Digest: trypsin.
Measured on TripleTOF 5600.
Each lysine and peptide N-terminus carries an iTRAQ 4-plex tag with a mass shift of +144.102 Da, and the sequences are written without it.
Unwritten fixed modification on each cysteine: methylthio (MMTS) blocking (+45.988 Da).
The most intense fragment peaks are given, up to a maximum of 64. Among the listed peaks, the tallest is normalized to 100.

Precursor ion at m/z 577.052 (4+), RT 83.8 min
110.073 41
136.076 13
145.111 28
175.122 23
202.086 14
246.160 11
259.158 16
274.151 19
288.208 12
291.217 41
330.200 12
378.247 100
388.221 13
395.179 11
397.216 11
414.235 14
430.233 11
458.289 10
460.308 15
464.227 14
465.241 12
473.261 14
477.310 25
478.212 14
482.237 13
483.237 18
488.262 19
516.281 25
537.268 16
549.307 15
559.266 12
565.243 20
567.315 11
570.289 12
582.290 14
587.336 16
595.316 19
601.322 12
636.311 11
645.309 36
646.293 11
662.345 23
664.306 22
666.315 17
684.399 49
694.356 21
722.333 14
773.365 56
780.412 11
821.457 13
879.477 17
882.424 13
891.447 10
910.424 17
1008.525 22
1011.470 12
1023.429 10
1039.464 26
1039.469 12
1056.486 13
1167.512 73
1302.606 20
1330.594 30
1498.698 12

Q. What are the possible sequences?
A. NAWEQHEQYLISGGAVSK (firm, 99%)

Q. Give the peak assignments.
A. 291.217 [y1 +K], 378.247 [y2 +S], 477.310 [y3 +V], 645.309 [b4], 773.365 [b5 +Q], 910.424 [b6 +H], 1039.469 [b7 +E], 1167.512 [b8 +Q], 1330.594 [b9 +Y], 722.333 [b10++ +L], 882.424 [a6], 1011.470 [a7], 110.073 [immonium H], 136.076 [immonium Y]

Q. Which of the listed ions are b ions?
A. b4, b5, b6, b7, b8, b9 and b10.